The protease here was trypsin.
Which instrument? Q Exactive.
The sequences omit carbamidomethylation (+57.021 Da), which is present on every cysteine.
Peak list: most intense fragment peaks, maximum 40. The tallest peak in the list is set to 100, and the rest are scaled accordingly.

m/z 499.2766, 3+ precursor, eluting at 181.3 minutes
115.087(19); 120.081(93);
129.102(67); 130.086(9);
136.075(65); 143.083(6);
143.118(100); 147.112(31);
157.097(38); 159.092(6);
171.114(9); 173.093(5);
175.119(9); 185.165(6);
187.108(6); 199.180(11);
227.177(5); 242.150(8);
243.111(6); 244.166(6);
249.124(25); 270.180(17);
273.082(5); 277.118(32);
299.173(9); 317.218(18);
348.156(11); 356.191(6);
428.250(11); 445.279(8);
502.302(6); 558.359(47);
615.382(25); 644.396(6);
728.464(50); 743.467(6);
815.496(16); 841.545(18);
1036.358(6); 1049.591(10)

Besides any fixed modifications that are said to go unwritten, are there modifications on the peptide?
No, none to report.

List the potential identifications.
GIFEAYSGILQGIK (firm, 99%)

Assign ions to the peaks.
y1 = 147.11 | y3 = 317.22 | y4 = 445.28 | y5 = 558.36 | y7 = 728.46 | y8 = 815.50 | y10 = 1049.59 | b2 = 171.11 | y1-H2O = 129.10 | y1-NH3 = 130.09 | y4-NH3 = 428.25 | a2 = 143.12 | int(IL-CO) = 199.18 | int(IL) = 227.18 | int(LQ) = 242.15 | int(FE-CO) = 249.12 | int(FE) = 277.12 | int(LQG) = 299.17 | int(FEA) = 348.16 | F immonium = 120.08 | Y immonium = 136.08

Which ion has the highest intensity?
The peak at m/z 143.118 belongs to a2, i.e. the first 2 residues (GI), charge 1+, minus CO.

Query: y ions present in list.
y1, y3, y4, y5, y7, y8 and y10.

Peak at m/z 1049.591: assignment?
The ion at m/z 1049.591 is y10, corresponding to the last 10 residues (AYSGILQGIK), charge 1+.